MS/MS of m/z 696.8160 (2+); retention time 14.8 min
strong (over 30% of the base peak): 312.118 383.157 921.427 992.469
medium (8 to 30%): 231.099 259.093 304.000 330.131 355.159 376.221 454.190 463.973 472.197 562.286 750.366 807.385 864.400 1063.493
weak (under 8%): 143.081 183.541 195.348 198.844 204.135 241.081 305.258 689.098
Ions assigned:
204.135 y2
376.221 y4
562.286 y6
750.366 y8
807.385 y9
864.400 y10
921.427 y11
992.469 y12
1063.493 y13
259.093 b2
330.131 b3
472.197 b5
241.081 b2-H2O
312.118 b3-H2O
383.157 b4-H2O
454.190 b5-H2O
231.099 a2
143.081 internal AA
Best candidate: EEAAAGGGSTGETAGK
Assignment confidence: very strong, 99%
Modifications: none | Error: +0.7 ppm | Backbone bonds with an ion: 10 of 15 | Protein match: 26S proteasome non-ATPase regulatory subunit 3 (PSMD3, Q2KJ46) | Protein positions: 39-54 | Observed mass: 1391.617 Da | Residues the ladder does not order: S9-T10, G11-E12, T13-A14, G15-K16

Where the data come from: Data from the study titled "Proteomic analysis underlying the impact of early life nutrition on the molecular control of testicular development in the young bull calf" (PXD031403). Biological source: Bos taurus. Recorded for this sample: material: testes parenchyma. The protease here was trypsin. Mass spectrometer Q Exactive, fragmentation HCD.